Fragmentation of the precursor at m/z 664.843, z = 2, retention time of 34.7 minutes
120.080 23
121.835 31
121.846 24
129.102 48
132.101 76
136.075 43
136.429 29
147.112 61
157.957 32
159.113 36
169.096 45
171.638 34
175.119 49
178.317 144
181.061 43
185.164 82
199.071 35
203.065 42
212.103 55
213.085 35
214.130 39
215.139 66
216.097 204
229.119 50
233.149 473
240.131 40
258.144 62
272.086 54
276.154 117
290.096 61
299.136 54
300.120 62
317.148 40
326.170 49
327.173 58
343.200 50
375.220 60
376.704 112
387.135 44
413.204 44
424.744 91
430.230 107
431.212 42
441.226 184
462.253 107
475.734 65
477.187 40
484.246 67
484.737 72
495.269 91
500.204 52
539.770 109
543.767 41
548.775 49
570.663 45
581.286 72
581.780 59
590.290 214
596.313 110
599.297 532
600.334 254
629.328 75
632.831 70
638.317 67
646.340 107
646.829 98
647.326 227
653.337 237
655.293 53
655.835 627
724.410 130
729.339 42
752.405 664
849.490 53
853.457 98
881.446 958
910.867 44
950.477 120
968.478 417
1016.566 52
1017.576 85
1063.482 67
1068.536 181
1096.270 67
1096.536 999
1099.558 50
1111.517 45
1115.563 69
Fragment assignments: 132.10 y1, 233.15 y2, 1115.56 y11, 214.13 b2, 495.27 b5, 596.31 b6, 653.34 b7, 327.17 b7^2+, 752.41 b8, 376.70 b8^2+, 881.45 b9, 441.23 b9^2+, 968.48 b10, 484.74 b10^2+, 1096.54 b11, 548.78 b11^2+, 599.30 b12^2+, 215.14 y2-H2O, 343.20 y3-H2O, 430.23 y4-H2O, 431.21 y4-NH3, 950.48 b10-H2O, 475.73 b10-H2O^2+, 539.77 b11-H2O^2+, 590.29 b12-H2O^2+, 724.41 a8, 853.46 a9, 1068.54 a11, 655.84 p-H2O^2+, 216.10 int SQ, 229.12 int VE, 258.14 int TGV, 299.14 int SQT-H2O, 317.15 int SQT
Sequence: RGPPSTGVESQTL, 0.99
Intensity explained: 68%
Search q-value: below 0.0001
Observed mass: 1327.671 Da
Termini: one end was not made by the enzyme
Order not fixed by the main ion series: R1-G2, P3-S5

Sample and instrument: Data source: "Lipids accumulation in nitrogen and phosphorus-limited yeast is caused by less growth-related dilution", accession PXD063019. Species in the dataset: Yarrowia lipolytica and Rhodotorula toruloides. Sample details: strain: IFO0880; material: cells; method: label-free data-dependent acquisition, Orbitrap Fusion Lumos. The proteins had been digested by trypsin. Fragmentation = HCD.